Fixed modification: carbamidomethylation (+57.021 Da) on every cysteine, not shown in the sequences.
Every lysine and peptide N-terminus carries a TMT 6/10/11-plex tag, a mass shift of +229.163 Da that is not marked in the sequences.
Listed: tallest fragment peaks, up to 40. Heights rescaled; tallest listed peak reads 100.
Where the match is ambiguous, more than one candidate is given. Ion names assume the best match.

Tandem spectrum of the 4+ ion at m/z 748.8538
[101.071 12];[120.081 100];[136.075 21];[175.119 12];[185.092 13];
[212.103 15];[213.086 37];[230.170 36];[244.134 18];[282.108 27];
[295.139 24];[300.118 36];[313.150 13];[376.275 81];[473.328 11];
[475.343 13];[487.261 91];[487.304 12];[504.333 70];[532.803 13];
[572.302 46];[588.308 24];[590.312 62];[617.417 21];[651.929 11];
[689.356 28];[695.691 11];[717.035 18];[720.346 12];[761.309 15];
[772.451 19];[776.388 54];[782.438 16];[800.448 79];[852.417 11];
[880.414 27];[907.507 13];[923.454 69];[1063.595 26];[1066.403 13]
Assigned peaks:
  175.119 y_1
  487.261 y_5
  244.134 y_5++
  588.308 y_6
  689.356 y_7
  776.388 y_8
  923.454 y_9
  590.312 b_3
  800.448 b_5
  572.302 b_3-H2O
  782.438 b_5-H2O
  772.451 a_5
  185.092 internal SP
  212.103 internal PGG
  213.086 internal PD
  313.150 internal TPGG
  101.071 imm Q
  120.081 imm F
  136.075 imm Y
  230.170 cleaved tag
ID: SWSPLPDS(+79.97)YSQTPGGTVFSTTPGGTR [30%]; or SWSPLPDSYSQT(+79.97)PGGTVFSTTPGGTR [20%]; or SWSPLPDSYS(+79.97)QTPGGTVFSTTPGGTR [10%]; or SWSPLPDSY(+79.97)SQTPGGTVFSTTPGGTR [10%]
Too few site-determining ions to place the modification firmly.

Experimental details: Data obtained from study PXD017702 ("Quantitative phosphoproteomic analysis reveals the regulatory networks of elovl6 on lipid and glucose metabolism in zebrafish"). The sample material stems from Danio rerio. Sample conditions: material: liver; extract: IMAC phosphopeptide enrichment; tmt mix: wild type and elovl6 knockout livers. Protein digestion was performed with trypsin. How were the spectra acquired? On Q Exactive Plus, using HCD.